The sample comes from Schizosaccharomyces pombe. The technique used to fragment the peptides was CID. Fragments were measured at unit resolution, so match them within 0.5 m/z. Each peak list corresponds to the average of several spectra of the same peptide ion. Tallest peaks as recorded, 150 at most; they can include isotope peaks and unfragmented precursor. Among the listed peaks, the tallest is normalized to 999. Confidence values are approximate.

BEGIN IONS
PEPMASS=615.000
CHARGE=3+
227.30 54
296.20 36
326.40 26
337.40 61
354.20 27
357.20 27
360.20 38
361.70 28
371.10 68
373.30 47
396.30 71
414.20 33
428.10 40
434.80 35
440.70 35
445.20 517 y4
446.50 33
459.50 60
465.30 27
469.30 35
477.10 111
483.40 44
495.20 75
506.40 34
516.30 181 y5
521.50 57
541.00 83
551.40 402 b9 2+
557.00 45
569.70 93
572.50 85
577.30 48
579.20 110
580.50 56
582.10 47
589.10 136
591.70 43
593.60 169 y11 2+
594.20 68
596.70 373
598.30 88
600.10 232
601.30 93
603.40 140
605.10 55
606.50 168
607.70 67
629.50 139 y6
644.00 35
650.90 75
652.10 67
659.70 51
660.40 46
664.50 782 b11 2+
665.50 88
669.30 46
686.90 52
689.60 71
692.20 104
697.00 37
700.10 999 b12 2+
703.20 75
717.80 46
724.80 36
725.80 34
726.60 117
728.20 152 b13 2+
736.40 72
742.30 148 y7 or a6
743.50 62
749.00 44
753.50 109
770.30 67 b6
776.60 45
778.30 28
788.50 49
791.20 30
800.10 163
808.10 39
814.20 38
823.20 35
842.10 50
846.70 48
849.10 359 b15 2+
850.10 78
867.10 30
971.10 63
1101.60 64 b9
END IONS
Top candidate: TC(+57.02)FM(+15.99)TLAFLILAGQIK
Est. probability: 0.90
Could also be: none found
PTMs: carbamidomethylation on C2 and oxidation on M4
Elemental formula: C85H139N19O22S2
Share of listed intensity explained: 44%
Cleavages seen: 8 of 15
Species: Schizosaccharomyces pombe
Stretches of unproven order: T1-T5, A7-L9, Q14-I15